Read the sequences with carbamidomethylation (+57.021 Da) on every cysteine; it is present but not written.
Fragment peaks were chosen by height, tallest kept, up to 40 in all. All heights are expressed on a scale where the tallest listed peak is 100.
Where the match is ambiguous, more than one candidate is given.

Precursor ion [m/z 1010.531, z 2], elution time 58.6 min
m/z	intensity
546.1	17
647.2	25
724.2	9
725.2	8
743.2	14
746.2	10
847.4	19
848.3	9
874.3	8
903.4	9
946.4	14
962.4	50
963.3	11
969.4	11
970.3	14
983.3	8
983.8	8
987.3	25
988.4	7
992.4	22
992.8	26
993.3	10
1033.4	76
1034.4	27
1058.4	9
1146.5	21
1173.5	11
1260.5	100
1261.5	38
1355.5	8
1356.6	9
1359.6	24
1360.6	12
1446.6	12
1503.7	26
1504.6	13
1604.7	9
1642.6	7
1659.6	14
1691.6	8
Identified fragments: y6 (647.2) | y7 (746.2) | y8 (847.4) | y9 (962.4) | y10 (1033.4) | y11 (1146.5) | y12 (1260.5) | y13 (1359.6) | y14 (1446.6) | y15 (1503.7) | y16 (1604.7) | y17 (1691.6) | y18^2 (903.4) | b9 (874.3) | b10 (987.3) | b11 (1058.4) | b12 (1173.5) | b17 (1659.6) | b8-17 (743.2) | b10-18 (969.4) | b10-17 (970.3) | b14-18 (1355.5) | b14-17 (1356.6) | b17-17 (1642.6) | y5 or a6 (546.1) | y8 M+1 (848.3) | y9 M+1 (963.3) | b10 M+1 (988.4) | y10 M+1 (1034.4) | y12 M+1 (1261.5) | y13 M+1 (1360.6) | y15 M+1 (1504.6)
Candidates, best first: {"ITNSTGSVNIADTVTGQTIK": "near certain"}
Modifications: none | Formula: C84H146N24O33 | Backbone bonds with an ion: 14 of 19 | Protein: Flagellar hook protein FlgE (HLI17_15845, A0A7Y2W627) | Neutral mass: 2019.047 Da | Residues whose order the peaks leave open: I1-T2, T15-Q17, T18-K20

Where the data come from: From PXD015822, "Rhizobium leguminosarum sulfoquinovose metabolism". The sample comes from Rhizobium cf. leguminosarum. Conditions of this sample: material: whole cell lysate; treatment: sulfoquinovose. Proteolytic enzyme: trypsin. The spectra come from LTQ Orbitrap Elite, and fragmentation was by CID. Fragment tolerance: 0.5 m/z.